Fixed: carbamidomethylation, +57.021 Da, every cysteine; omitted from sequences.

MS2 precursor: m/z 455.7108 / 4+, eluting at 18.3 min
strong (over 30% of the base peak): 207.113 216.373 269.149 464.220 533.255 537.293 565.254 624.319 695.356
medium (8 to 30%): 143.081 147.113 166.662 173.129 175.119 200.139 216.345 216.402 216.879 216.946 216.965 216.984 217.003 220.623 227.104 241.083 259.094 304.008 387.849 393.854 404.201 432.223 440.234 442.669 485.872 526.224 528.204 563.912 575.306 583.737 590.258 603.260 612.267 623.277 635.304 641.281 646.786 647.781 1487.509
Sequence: LSEHSSPEEEASPHQR
Reliability: high
PTMs: none | Chemical formula: C74H114N24O30 | Calculated mass: 1818.8133 Da | Precursor error: +0.5 ppm | Cleavages seen: 6 of 15 | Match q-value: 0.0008 | Protein match: Protein phosphatase 1 regulatory subunit 1B (PPP1R1B, P07516) | Position in protein: 41-56 | Protein's organism: Bos taurus | Neutral mass: 1818.814 Da | Order not fixed by the main ion series: L1-S6, P7-E10, H14-Q15
What each peak is: 173.129 -> a2 | 175.119 -> y1 | 220.623 -> y3 2+ | 269.149 -> y4 2+ | 393.854 -> y10 3+ | 440.234 -> y3 | 537.293 -> y4 | 623.277 -> b6-H2O | 624.319 -> y5 | 641.281 -> b6 | 695.356 -> y6

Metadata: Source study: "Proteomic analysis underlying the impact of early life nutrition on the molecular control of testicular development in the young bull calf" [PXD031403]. Sample from Bos taurus. Protease: trypsin. The instrument was Q Exactive, and the fragmentation method was HCD.